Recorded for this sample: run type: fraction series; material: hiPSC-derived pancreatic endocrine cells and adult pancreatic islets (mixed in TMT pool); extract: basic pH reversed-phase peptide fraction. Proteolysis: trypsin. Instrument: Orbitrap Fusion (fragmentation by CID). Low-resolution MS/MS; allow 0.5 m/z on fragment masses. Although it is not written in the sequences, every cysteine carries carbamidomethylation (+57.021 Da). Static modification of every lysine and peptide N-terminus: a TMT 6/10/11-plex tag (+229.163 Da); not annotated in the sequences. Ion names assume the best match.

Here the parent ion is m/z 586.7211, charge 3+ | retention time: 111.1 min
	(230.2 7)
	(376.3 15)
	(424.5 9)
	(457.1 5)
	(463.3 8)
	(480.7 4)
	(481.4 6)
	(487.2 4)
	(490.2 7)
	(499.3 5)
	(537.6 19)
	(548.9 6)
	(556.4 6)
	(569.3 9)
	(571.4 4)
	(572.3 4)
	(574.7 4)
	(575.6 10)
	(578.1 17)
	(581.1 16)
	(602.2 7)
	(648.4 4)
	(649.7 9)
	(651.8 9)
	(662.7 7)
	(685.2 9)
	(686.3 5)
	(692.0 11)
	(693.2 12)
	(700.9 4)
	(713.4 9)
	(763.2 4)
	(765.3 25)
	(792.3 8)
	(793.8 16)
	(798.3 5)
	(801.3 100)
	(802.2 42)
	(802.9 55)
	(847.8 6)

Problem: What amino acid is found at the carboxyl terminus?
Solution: Lysine (K).

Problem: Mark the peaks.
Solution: y1+ +K (376.3); y3+ +NK (847.8); y3++ (424.5); y5++ +II (537.6); y6++ +E (602.2); y7++ +V (651.8); b4+ (556.4); b5+ +E (685.2); b9++ (692.0); parent-H2O+++ (581.1); b5+ iso1 (686.3)

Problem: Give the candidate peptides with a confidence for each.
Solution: GGLVEIINKK
How sure: very high